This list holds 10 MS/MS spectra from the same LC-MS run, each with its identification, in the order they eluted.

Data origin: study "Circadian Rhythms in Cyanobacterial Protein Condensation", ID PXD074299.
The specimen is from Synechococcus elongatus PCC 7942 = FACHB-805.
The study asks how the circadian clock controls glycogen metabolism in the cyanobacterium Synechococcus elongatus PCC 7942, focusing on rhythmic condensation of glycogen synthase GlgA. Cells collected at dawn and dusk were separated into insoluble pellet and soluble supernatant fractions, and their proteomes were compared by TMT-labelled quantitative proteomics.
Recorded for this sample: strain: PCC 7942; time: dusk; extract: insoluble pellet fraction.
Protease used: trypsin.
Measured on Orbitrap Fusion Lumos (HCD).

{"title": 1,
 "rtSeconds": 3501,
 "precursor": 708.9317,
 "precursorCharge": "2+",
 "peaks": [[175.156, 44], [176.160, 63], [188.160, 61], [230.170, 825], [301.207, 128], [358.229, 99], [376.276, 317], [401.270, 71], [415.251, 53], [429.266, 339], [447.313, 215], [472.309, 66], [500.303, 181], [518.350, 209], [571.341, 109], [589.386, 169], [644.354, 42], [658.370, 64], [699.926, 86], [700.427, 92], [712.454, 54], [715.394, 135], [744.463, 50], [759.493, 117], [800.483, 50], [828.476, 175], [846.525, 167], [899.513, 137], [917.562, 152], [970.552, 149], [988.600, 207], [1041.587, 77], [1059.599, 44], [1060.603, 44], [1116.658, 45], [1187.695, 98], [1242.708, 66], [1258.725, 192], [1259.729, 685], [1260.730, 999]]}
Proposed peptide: (+229.16)-QAASGLAAAK(+229.16)A
Probability correct: 0.98
Next best: -
Mods: a TMT 6/10/11-plex tag on the N-terminus and a TMT 6/10/11-plex tag on K10
Molecular formula: C56[13C]8H111N15[15N]2O18
Monoisotopic mass: 1415.8502 Da
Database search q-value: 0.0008
Fragment ions:
y2: 447.313
y3: 518.350
y4: 589.386
y8: 917.562
y9: 988.600
b1: 358.229
b2: 429.266
b3: 500.303
b5: 644.354
b7: 828.476
b8: 899.513
b9: 970.552
a2: 401.270
a3: 472.309
a7: 800.483
precursor-H2O²⁺: 699.926
tag ion: 230.170
precursor-H2O²⁺ isotope: 700.427

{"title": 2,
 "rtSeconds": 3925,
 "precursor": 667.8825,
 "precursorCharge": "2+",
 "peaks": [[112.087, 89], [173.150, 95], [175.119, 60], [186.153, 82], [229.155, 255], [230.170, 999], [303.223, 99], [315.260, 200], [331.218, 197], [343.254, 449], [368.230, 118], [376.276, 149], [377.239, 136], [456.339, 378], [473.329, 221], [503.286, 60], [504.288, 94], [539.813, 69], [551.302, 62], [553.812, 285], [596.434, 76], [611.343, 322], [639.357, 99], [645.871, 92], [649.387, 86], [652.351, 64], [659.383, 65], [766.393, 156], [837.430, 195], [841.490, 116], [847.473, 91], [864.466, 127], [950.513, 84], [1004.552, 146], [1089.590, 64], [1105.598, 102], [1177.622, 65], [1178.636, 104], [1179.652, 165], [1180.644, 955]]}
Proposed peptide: (+229.16)-TYGTNAIRPI
Probability correct: 0.99
Next best: -
Mods: a TMT 6/10/11-plex tag on the N-terminus
Molecular formula: C57[13C]4H100N15[15N]O17
Monoisotopic mass: 1333.7557 Da
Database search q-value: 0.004
Protein match: Uncharacterized protein (Synpcc7942_1434, Q31NA5)
Residues: 116-125
Fragment ions:
y2: 229.155
y8: 841.490
y9: 1004.552
b1: 331.218
b3: 551.302
b4: 652.351
b5: 766.393
b6: 837.430
b7: 950.513
b8²⁺: 553.812
y3-NH3: 368.230
b8-NH3: 1089.590
a1: 303.223
Imm-R-NH3: 112.087
tag ion: 230.170

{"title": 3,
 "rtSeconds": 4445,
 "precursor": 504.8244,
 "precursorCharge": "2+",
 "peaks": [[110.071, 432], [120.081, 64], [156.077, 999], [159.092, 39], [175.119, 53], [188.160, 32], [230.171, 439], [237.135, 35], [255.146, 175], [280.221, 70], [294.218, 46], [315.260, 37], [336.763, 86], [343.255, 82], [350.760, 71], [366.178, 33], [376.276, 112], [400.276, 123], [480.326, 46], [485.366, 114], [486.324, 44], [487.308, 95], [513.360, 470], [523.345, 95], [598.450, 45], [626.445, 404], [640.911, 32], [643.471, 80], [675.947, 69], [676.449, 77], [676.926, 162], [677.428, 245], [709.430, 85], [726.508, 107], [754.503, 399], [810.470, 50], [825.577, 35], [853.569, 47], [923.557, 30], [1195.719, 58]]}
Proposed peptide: (+229.16)-LGILQVH
Probability correct: 0.99
Next best: -
Mods: a TMT 6/10/11-plex tag on the N-terminus
Molecular formula: C44[13C]4H82N11[15N]O11
Monoisotopic mass: 1007.6331 Da
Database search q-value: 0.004
Fragment ions:
y1: 156.077
y2: 255.146
b1: 343.255
b2: 400.276
b3: 513.360
b4: 626.445
b5: 754.503
b6: 853.569
y2-H2O: 237.135
y3-NH3: 366.178
a1: 315.260
a3: 485.366
a4: 598.450
a5: 726.508
a6: 825.577
Imm-H: 110.071
tag ion: 230.171

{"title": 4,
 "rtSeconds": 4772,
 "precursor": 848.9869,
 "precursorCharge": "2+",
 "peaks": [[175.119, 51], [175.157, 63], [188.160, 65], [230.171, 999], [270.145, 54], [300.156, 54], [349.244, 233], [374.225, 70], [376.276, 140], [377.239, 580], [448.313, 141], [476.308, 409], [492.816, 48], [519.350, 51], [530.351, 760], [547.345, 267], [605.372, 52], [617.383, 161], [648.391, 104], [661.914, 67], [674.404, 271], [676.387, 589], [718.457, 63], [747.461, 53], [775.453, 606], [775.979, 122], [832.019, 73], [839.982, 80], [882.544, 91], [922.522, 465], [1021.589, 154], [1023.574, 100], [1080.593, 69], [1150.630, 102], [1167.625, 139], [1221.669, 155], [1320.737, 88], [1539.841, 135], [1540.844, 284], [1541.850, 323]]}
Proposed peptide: (+229.16)-FVAEVFTGSPGK(+229.16)
Probability correct: 0.99
Next best: -
Mods: a TMT 6/10/11-plex tag on the N-terminus and a TMT 6/10/11-plex tag on K12
Molecular formula: C74[13C]8H127N15[15N]2O21
Monoisotopic mass: 1695.9602 Da
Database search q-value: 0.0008
Protein match: ATP synthase subunit beta (atpD, Q31KS4)
Residues: 426-437
Fragment ions:
y1: 376.276
y3: 530.351
y4: 617.383
y5: 674.404
y8: 1021.589
y9: 1150.630
y10: 1221.669
y11: 1320.737
b1: 377.239
b2: 476.308
b3: 547.345
b4: 676.387
b5: 775.453
b6: 922.522
b7: 1023.574
b8: 1080.593
b9: 1167.625
a1: 349.244
a2: 448.313
a3: 519.350
a4: 648.391
a5: 747.461
precursor-H2O²⁺: 839.982
int VAE: 300.156
tag ion: 230.171

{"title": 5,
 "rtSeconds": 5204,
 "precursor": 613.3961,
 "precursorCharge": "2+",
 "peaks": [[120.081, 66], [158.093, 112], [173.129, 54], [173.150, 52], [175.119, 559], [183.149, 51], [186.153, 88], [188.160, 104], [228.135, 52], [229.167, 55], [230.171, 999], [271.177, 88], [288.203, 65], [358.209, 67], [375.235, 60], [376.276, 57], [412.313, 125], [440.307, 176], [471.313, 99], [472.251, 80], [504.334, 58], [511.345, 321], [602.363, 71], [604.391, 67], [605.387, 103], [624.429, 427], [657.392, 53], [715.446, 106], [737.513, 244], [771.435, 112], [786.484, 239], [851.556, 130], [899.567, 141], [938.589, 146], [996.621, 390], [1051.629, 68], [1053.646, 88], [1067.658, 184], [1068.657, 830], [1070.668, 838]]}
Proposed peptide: (+229.16)-PIAILNSLR
Probability correct: 0.99
Next best: -
Mods: a TMT 6/10/11-plex tag on the N-terminus
Molecular formula: C53[13C]4H101N14[15N]O14
Monoisotopic mass: 1224.7757 Da
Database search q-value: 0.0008
Protein match: Phosphoribosylformylglycinamidine synthase subunit PurL (purL, Q55041)
Residues: 126-134
Fragment ions:
y1: 175.119
y2: 288.203
y3: 375.235
y5: 602.363
y6: 715.446
y7: 786.484
y8: 899.567
b2: 440.307
b3: 511.345
b4: 624.429
b5: 737.513
b6: 851.556
b7: 938.589
y1-NH3: 158.093
y2-NH3: 271.177
y3-NH3: 358.209
y4-NH3: 472.251
a2: 412.313
precursor-H2O²⁺: 604.391
int LN: 228.135
tag ion: 230.171

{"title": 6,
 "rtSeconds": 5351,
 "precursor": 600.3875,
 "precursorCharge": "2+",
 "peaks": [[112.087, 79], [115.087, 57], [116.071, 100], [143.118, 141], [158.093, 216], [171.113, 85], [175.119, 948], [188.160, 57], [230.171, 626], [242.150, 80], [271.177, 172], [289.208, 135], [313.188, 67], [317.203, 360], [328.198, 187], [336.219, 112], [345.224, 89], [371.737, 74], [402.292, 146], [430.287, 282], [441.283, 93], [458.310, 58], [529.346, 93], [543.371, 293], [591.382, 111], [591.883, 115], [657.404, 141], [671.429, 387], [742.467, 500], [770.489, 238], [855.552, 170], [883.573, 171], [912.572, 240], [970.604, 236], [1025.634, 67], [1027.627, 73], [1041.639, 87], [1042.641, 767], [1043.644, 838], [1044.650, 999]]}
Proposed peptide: (+229.16)-SILQALGLR
Probability correct: 0.99
Next best: -
Mods: a TMT 6/10/11-plex tag on the N-terminus
Molecular formula: C51[13C]4H99N14[15N]O14
Monoisotopic mass: 1198.7600 Da
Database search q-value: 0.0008
Protein match: 4-hydroxy-3-methylbut-2-en-1-yl diphosphate synthase (ferredoxin) (ispG, Q31QC4)
Residues: 295-303
Fragment ions:
y1: 175.119
y3: 345.224
y4: 458.310
y5: 529.346
y6: 657.404
y7: 770.489
y8: 883.573
b1: 317.203
b2: 430.287
b3: 543.371
b4: 671.429
b5: 742.467
b6: 855.552
b7: 912.572
y1-NH3: 158.093
y2-NH3: 271.177
y3-NH3: 328.198
y4-NH3: 441.283
a1: 289.208
a2: 402.292
precursor-H2O²⁺: 591.382
int LG-CO: 143.118
int LG: 171.113
int LQ: 242.150
int LQA: 313.188
Imm-R-NH3: 112.087
tag ion: 230.171
precursor-H2O²⁺ isotope: 591.883

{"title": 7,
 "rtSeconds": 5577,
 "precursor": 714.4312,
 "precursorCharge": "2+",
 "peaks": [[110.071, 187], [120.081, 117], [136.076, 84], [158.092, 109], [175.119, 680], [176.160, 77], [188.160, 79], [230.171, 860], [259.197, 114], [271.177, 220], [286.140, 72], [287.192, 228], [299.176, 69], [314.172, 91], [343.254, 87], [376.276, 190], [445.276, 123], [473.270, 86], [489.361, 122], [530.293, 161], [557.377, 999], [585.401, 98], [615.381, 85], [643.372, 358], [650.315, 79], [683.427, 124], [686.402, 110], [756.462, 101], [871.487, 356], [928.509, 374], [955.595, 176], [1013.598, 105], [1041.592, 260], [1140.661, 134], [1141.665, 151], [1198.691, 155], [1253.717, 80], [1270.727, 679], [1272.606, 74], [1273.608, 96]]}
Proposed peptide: (+229.16)-GWGLIN(+0.98)GLVLR
Probability correct: 0.99
Next best: -
Mods: a TMT 6/10/11-plex tag on the N-terminus and deamidation on N6
Molecular formula: C64[13C]4H111N16[15N]O16
Monoisotopic mass: 1426.8499 Da
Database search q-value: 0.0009
Fragment ions:
y1: 175.119
y5: 557.377
y9: 955.595
y10: 1141.665
b1: 287.192
b2: 473.270
b3: 530.293
b4: 643.372
b5: 756.462
b6: 871.487
b7: 928.509
b8: 1041.592
b9: 1140.661
y1-NH3: 158.092
y2-NH3: 271.177
a1: 259.197
a2: 445.276
a4: 615.381
a8: 1013.598
int IN(+0.98)G: 286.140
tag ion: 230.171

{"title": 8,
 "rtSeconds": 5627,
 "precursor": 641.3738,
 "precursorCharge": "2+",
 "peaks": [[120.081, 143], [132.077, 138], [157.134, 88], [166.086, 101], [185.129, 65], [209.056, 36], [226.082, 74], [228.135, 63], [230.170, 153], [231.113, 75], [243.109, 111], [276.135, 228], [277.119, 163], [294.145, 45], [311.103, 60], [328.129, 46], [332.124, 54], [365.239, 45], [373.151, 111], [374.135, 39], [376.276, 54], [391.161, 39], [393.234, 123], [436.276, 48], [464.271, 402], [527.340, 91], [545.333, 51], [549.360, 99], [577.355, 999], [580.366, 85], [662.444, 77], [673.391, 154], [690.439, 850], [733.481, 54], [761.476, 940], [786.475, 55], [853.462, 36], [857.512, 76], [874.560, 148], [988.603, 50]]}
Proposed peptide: (+229.16)-YALIALNQF
Probability correct: 0.99
Next best: -
Mods: a TMT 6/10/11-plex tag on the N-terminus
Molecular formula: C59[13C]4H97N12[15N]O15
Monoisotopic mass: 1280.7332 Da
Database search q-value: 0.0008
Fragment ions:
y1: 166.086
y2: 294.145
b1: 393.234
b2: 464.271
b3: 577.355
b4: 690.439
b5: 761.476
b6: 874.560
b7: 988.603
y2-H2O: 276.135
y2-NH3: 277.119
y3-NH3: 391.161
a1: 365.239
a2: 436.276
a3: 549.360
a4: 662.444
a5: 733.481
int AL-CO: 157.134
int AL: 185.129
int LN: 228.135
int NQ: 243.109
Imm-F: 120.081
tag ion: 230.170

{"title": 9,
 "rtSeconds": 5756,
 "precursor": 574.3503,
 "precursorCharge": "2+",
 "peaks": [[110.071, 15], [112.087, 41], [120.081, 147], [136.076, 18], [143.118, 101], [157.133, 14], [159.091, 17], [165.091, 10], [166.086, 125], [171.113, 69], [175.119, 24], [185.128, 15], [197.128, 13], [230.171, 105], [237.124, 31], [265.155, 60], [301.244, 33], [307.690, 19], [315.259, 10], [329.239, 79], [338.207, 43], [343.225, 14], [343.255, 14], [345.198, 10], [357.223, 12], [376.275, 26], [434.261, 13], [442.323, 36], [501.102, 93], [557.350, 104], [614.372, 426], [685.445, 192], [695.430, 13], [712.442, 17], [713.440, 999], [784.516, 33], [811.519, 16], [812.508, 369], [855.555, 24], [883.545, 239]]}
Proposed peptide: (+229.16)-VLDGVVAVF
Probability correct: 0.99
Next best: -
Mods: a TMT 6/10/11-plex tag on the N-terminus
Molecular formula: C52[13C]4H91N10[15N]O14
Monoisotopic mass: 1146.6852 Da
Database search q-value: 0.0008
Protein match: Elongation factor G (fusA, Q31PV4)
Residues: 98-106
Fragment ions:
y1: 166.086
y2: 265.155
b1: 329.239
b2: 442.323
b3: 557.350
b4: 614.372
b5: 713.440
b6: 812.508
b7: 883.545
b5-H2O: 695.430
a1: 301.244
a5: 685.445
a6: 784.516
a7: 855.555
int VA-CO: 143.118
int VA: 171.113
Imm-F: 120.081
tag ion: 230.171

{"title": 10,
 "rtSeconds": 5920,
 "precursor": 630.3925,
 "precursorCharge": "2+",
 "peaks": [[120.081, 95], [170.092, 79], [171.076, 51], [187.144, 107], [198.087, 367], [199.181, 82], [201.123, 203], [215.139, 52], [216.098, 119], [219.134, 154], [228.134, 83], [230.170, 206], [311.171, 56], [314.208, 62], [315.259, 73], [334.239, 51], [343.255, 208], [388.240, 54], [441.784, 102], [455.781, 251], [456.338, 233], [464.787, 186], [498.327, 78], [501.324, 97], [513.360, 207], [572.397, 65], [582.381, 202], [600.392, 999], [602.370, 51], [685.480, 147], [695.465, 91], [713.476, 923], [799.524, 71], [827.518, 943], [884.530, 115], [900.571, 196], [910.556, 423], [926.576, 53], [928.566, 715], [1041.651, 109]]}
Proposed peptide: (+229.16)-LLGSLNTLLS
Probability correct: 0.99
Next best: -
Mods: a TMT 6/10/11-plex tag on the N-terminus
Molecular formula: C54[13C]4H103N12[15N]O17
Monoisotopic mass: 1258.7699 Da
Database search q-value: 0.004
Protein match: Glutathione S-transferase (Synpcc7942_1256, Q31NT3)
Residues: 116-125
Fragment ions:
y2: 219.134
b1: 343.255
b2: 456.338
b3: 513.360
b4: 600.392
b5: 713.476
b6: 827.518
b7: 928.566
b8: 1041.651
y2-H2O: 201.123
y3-H2O: 314.208
b4-H2O: 582.381
b5-H2O: 695.465
b7-H2O: 910.556
a1: 315.259
a4: 572.397
a5: 685.480
a6: 799.524
a7: 900.571
int TL-CO: 187.144
int NT-H2O: 198.087
int TL: 215.139
int NT: 216.098
int LN: 228.134
tag ion: 230.170